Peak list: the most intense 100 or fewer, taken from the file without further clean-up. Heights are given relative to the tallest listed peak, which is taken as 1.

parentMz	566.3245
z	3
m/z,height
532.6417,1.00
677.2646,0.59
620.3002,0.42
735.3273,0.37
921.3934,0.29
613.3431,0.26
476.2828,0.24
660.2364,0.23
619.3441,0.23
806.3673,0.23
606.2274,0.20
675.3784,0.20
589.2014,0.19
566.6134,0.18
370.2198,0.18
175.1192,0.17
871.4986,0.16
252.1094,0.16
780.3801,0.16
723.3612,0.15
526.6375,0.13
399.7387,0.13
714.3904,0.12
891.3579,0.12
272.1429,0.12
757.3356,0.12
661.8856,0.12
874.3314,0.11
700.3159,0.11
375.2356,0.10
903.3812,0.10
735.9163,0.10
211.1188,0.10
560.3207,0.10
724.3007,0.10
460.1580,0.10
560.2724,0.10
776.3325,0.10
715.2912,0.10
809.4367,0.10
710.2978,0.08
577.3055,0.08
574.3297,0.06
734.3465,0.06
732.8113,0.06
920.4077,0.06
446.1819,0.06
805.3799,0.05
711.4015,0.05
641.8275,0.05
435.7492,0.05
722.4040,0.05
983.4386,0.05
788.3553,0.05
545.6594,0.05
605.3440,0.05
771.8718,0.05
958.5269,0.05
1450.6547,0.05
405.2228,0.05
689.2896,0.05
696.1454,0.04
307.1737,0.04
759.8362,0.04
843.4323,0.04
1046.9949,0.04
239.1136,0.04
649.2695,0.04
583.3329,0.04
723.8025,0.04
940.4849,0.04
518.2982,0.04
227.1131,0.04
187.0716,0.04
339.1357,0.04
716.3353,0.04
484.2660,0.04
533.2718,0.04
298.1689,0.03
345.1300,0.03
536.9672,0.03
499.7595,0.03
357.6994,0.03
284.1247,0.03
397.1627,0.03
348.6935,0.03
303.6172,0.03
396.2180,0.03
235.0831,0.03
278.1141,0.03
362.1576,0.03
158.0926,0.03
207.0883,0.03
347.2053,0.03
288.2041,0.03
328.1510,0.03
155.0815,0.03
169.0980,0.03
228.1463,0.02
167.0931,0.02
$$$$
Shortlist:
1) ARQQVRSPVTNIART (good, 90%)
PTMs: none
Elemental formula: C70H125N27O22
Calculated monoisotopic mass: 1695.9492 Da
Error: +1.4 ppm
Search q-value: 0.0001
From protein: AP-2 complex subunit mu (Ap2m1, P84091)
Taxon: Mus musculus
Fragment matches: [(211.1188, "b2-NH3"), (228.1463, "b2"), (347.2053, "y3"), (370.2198, "b6 2+"), (405.2228, "b7-NH3 2+"), (484.2660, "b4"), (560.3207, "precursor-H2O 3+"), (574.3297, "y5"), (583.3329, "b5"), (619.3441, "b11 2+"), (675.3784, "y6"), (711.4015, "b13 2+"), (722.4040, "b6-NH3"), (809.4367, "b7-NH3"), (871.4986, "y8"), (958.5269, "y9")]

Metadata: No enzymatic digestion preceded the measurement of these peptides. Acquisition was done on Q Exactive.